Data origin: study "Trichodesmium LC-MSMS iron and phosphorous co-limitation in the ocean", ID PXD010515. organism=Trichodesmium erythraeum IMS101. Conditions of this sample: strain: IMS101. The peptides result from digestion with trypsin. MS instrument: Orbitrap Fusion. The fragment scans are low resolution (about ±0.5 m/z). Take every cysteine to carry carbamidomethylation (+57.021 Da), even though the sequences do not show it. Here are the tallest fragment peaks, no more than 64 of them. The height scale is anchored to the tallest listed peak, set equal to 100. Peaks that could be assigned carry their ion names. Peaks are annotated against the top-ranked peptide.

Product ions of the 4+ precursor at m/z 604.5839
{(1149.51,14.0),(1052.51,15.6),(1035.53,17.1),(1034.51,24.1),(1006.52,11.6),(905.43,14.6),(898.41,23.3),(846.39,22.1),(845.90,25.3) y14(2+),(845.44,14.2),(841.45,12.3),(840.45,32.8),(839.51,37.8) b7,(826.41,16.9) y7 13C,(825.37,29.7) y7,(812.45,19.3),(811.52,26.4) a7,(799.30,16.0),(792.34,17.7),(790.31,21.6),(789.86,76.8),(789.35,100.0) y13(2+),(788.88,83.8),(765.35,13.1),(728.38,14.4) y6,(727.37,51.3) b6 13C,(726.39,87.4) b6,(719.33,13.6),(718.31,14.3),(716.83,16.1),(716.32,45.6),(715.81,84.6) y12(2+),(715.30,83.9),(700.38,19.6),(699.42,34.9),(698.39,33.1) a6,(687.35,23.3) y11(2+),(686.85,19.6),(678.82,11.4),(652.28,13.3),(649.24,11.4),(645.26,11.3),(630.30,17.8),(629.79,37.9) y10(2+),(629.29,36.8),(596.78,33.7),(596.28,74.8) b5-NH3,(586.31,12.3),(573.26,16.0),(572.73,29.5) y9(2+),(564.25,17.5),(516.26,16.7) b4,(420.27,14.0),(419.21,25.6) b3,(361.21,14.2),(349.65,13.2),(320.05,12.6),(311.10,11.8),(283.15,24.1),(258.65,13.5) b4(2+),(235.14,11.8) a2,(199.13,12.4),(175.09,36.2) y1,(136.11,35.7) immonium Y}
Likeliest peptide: YVRPPIIFGDIYRPHAMTIR
Est. probability: 99%
Modified residues: none; Error: +0.8 ppm; Intensity explained: 45%; Bond coverage: 11 of 19; From protein: 5-methyltetrahydropteroyltriglutamate--homocysteine methyltransferase (metE, Q117R7); Position in protein: 507-526; Measured neutral mass: 2414.306 Da; Order not fixed by the main ion series: Y1-R3, P5-I6, Y12-R13, H15-I19